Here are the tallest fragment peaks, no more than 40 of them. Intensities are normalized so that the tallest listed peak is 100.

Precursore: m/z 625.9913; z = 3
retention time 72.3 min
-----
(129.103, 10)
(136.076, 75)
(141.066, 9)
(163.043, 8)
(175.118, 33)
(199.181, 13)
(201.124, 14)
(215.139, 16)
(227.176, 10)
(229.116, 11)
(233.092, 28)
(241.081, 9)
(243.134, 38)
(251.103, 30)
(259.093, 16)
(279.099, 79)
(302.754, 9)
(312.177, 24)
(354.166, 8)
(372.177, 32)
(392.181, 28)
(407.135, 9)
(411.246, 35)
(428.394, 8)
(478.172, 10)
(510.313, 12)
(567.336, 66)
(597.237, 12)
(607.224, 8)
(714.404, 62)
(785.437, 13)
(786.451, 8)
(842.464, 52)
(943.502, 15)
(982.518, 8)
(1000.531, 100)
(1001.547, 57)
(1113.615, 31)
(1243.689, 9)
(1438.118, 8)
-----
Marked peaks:
- 175.118: y1 +R
- 312.177: y2 +H
- 411.246: y3 +V
- 510.313: y4 +V
- 567.336: y5 +G
- 714.404: y6 +F
- 785.437: y7 +A
- 842.464: y8 +G
- 943.502: y9 +T
- 1000.531: y10 +G
- 1113.615: y11 +I
- 279.099: b2 +YD
- 392.181: b3 +I
- 982.518: y10-18
- 251.103: a2
- 199.181: internal IL-28
- 201.124: internal DI-28
- 215.139: internal LE-28
- 227.176: internal IL
- 229.116: internal DI
- 241.081: internal EE-18
- 243.134: internal LE
- 259.093: internal EE
- 354.166: internal LEE-18
- 372.177: internal LEE
- 136.076: immonium Y
Peptide call: YDILEEIGTGAFGVVHR
Assignment confidence: very high, 99%
Alternative assignments: none
Elemental formula: C85H130N22O26
Protein match: Bent, isoform F (bt, D1YSG0)
Residues: 7989-8005
Taxon: Drosophila melanogaster

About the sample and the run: Sample species: Drosophila melanogaster. Sample conditions: material: flight muscle. Cleavage enzyme: trypsin. The peptide ions were fragmented by HCD; the mass spectrometer was Q Exactive HF.